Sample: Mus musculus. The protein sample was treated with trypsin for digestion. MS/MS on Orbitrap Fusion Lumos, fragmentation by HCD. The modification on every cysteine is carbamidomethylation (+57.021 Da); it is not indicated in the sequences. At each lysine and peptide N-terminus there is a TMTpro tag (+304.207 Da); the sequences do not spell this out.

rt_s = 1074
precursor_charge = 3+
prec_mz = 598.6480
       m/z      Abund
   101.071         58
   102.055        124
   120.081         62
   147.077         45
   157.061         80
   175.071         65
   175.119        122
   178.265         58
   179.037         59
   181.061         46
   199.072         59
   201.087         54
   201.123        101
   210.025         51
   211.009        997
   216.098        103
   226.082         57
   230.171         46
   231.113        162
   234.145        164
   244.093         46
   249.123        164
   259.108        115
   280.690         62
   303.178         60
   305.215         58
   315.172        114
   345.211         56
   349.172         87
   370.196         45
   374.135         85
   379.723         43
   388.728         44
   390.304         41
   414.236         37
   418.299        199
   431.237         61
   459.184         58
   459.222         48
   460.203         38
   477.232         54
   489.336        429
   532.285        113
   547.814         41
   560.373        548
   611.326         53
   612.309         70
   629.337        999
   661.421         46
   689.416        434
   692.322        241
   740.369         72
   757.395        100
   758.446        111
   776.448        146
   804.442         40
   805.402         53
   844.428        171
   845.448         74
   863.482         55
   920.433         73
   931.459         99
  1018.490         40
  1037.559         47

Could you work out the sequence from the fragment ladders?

From precursor m/z 598.6480 and charge 3+, the neutral mass comes to 1792.922 Da.

y ladder as read from the C-terminus, with water plus a proton (19.018) as the base:
y1 175.119: +156.101 = R
y2 303.178: +128.059 = Q
y3 431.237: +128.059 = Q
y4 532.285: +101.048 = T
y5 629.337: +97.052 = P
y6 757.395: +128.058 = Q
y7 844.428: +87.033 = S
y8 931.459: +87.031 = S
y9 1018.490: +87.031 = S
Gap between the last y ion and the whole peptide (MH+): 775.44 = residues not identified by this step

b ladder, read from the N-terminal end, beginning with a proton (1.007):
b1 418.299: +417.292 = L/I with the terminal +304.21
b2 489.336: +71.037 = A
b3 560.373: +71.037 = A
b4 689.416: +129.043 = E
b5 776.448: +87.032 = S
b6 863.482: +87.034 = S

LAAESSSSQPTQQR is the matched peptide, and its calculated mass is 1792.924 Da. Caveat: nothing in these steps tells L from I.

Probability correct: 99%
Marked peaks: 629.337 (y5); 560.373 (b3); 689.416 (b4); 489.336 (b2); 418.299 (b1); 844.428 (y7); 776.448 (b5); 102.055 (immonium E); 175.119 (y1); 315.172 (y5++); 532.285 (y4); 216.098 (internal SQ); 757.395 (y6); 931.459 (y8); 157.061 (internal SS-H2O); 740.369 (y6-NH3); 612.309 (y5-NH3); 175.071 (internal SS); 431.237 (y3); 303.178 (y2); 101.071 (immonium Q); 305.215 (cleaved tag); 863.482 (b6); 201.087 (internal AE); 611.326 (y5-H2O); 661.421 (a4); 370.196 (y6-H2O++); 147.077 (internal SS-CO); 390.304 (a1); 1018.490 (y9)